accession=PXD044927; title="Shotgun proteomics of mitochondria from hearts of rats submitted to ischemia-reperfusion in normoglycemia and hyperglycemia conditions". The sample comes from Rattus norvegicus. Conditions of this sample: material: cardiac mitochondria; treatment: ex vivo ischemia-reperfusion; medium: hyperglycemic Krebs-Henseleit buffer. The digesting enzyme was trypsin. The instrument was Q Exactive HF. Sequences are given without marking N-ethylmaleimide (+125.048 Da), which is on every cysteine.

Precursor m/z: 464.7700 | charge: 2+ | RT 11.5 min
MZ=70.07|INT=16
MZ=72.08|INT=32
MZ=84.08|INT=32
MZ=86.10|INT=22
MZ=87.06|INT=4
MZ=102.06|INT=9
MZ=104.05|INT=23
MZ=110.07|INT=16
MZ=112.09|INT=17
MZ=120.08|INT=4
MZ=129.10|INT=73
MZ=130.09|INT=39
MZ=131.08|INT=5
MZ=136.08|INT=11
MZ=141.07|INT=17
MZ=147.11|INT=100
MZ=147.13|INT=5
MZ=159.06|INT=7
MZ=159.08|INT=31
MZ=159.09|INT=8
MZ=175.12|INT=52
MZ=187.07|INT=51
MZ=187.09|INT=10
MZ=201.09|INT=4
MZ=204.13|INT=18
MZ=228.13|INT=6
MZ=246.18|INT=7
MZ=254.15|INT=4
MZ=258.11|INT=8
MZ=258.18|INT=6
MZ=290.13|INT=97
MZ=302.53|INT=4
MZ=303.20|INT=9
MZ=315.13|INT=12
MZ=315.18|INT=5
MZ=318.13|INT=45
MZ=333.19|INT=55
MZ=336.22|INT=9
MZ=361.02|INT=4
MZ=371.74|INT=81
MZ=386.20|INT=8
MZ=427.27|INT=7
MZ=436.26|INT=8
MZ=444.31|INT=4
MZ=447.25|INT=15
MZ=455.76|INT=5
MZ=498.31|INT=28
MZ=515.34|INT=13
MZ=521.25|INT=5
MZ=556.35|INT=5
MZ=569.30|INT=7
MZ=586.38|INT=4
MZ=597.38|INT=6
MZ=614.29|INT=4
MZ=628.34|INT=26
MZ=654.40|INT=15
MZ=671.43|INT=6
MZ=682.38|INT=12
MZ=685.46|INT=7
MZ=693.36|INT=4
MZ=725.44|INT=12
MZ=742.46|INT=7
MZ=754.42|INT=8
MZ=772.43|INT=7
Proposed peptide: GEAGVALRR (confidence 99%)
Elemental formula: C38H69N15O12; Monoisotopic mass: 927.5250 Da; Matched intensity: 38%; Cleavages seen: 7 of 8; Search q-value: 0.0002; Protein: Tripartite motif-containing protein 72 (Trim72, A0JPQ4); Protein positions: 199-207; Taxon: Rattus norvegicus; Precursor neutral mass: 927.525 Da
Interpreted peaks: 175.12 (y1), 444.31 (y3), 515.34 (y4), 258.18 (y4²⁺), 671.43 (y6), 336.22 (y6²⁺), 742.46 (y7), 371.74 (y7²⁺), 436.26 (y8²⁺), 187.07 (b2), 258.11 (b3), 315.13 (b4), 754.42 (b8), 427.27 (y3-NH3), 498.31 (y4-NH3), 597.38 (y5-NH3), 654.40 (y6-NH3), 725.44 (y7-NH3), 159.08 (a2), 455.76 (p-H2O²⁺), 228.13 (int AGV), 72.08 (immonium V), 86.10 (immonium L/I), 102.06 (immonium E), 112.09 (immonium R-NH3)